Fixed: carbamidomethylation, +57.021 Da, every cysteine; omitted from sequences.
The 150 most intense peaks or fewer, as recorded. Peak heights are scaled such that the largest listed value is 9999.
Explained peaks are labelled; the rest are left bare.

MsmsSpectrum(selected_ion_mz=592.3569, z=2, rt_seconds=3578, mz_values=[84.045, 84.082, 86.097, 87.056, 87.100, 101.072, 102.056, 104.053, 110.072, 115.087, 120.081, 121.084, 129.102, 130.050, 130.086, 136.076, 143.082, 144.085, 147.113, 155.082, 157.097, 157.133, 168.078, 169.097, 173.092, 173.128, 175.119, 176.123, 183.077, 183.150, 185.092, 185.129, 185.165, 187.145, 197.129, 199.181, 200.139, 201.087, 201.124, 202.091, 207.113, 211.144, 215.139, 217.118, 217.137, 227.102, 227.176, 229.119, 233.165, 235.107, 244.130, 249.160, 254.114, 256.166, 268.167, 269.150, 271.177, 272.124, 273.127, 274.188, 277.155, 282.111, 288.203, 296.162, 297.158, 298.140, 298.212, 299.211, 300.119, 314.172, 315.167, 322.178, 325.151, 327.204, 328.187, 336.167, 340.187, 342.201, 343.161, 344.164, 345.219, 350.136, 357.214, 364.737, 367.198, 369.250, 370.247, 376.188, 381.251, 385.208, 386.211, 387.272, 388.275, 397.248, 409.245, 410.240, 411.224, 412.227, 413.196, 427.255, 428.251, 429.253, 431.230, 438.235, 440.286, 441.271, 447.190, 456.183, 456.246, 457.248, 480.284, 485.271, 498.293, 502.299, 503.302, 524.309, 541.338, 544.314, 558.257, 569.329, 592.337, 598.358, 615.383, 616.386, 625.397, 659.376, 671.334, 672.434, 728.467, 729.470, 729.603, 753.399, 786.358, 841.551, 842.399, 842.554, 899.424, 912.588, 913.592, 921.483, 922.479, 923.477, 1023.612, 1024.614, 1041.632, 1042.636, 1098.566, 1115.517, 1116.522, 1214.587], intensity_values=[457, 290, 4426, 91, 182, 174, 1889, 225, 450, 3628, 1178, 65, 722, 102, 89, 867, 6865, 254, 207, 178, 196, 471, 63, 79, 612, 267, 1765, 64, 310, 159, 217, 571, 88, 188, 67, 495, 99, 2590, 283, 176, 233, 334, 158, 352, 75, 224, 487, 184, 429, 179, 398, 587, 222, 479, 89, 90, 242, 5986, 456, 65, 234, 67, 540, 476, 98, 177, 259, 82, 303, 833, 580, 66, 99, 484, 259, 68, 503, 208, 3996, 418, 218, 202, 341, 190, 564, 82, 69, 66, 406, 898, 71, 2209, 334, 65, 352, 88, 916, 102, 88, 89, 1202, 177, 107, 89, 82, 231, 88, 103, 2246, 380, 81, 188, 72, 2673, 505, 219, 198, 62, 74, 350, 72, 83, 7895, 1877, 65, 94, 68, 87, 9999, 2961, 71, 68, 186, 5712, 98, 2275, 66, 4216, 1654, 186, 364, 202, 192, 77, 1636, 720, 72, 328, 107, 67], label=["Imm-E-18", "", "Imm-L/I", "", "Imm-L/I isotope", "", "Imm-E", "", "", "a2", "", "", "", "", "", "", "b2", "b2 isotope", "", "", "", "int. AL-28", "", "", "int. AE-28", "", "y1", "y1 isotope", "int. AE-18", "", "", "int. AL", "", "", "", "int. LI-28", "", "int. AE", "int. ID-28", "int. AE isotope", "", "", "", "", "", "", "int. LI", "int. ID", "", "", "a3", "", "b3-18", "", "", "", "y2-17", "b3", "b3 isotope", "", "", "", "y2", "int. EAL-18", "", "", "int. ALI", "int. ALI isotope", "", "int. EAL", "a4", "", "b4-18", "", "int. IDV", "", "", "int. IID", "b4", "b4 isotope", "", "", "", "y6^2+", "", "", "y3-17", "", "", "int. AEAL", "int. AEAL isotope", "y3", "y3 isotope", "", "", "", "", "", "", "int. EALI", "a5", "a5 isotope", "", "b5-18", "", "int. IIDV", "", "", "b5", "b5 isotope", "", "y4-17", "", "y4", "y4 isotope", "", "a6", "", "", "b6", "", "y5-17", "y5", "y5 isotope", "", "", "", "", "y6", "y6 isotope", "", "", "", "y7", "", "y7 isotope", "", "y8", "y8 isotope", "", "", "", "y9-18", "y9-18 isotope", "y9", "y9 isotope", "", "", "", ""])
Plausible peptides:
1) AAEALIIDVIR, probability 99%
PTMs: none
Chemical formula: C53H94N14O16
Explained intensity: 84%
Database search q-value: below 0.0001
Source protein: Inositol-1-monophosphatase (suhB, A0A6L9JSM5)
Location: 46-56
Species: Photorhabdus laumondii
Neutral mass: 1182.699 Da
Order not shown by the fragments: none

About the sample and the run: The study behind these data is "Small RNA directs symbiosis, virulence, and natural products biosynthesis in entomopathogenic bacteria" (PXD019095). The sample under study is from Photorhabdus laumondii. Cleaved with trypsin. Mass spectrometer: Q Exactive.